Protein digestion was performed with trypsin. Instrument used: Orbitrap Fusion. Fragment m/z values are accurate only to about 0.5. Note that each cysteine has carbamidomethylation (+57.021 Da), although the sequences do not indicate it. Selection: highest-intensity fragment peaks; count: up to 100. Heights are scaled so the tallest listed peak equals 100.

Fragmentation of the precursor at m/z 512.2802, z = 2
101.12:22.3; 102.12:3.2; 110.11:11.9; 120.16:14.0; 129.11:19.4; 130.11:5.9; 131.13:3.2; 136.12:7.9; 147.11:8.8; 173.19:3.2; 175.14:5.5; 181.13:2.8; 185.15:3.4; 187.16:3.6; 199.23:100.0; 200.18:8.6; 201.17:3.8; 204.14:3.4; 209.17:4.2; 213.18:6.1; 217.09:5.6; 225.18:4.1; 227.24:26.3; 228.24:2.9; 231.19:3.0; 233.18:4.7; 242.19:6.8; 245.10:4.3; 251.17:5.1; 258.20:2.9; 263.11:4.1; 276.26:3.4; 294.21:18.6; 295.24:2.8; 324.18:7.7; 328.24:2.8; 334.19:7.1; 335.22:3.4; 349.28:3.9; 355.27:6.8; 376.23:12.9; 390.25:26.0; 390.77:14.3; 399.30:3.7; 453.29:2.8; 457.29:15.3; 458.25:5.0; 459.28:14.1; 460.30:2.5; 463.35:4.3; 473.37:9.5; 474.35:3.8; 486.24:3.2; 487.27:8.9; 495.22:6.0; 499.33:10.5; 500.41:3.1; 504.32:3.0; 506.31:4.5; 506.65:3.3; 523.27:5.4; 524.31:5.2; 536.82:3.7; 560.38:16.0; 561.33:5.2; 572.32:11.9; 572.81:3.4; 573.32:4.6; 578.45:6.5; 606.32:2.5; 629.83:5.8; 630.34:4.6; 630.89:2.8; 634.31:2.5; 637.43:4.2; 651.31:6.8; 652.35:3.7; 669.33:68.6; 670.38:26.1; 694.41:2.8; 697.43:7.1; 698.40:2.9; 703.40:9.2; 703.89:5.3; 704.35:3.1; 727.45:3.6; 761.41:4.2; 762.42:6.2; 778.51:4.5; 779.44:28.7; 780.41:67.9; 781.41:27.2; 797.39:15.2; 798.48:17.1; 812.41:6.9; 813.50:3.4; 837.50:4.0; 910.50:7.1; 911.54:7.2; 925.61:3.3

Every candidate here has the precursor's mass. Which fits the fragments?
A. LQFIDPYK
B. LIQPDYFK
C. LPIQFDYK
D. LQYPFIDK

B, i.e. LIQPDYFK.

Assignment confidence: almost certain
Identified fragments: 147.11: y1; 294.21: y2; 457.29: y3; 572.32: y4; 669.33: y5; 797.39: y6; 910.50: y7; 227.24: b2; 355.27: b3; 129.11: y1-H2O; 651.31: y5-H2O; 779.44: y6-H2O; 780.41: y6-NH3; 390.25: y6-H2O(2+); 209.17: b2-H2O; 199.23: a2; 120.16: imm(F); 136.12: imm(Y); 458.25: y3 M+1; 670.38: y5 M+1; 781.41: y6-NH3 M+1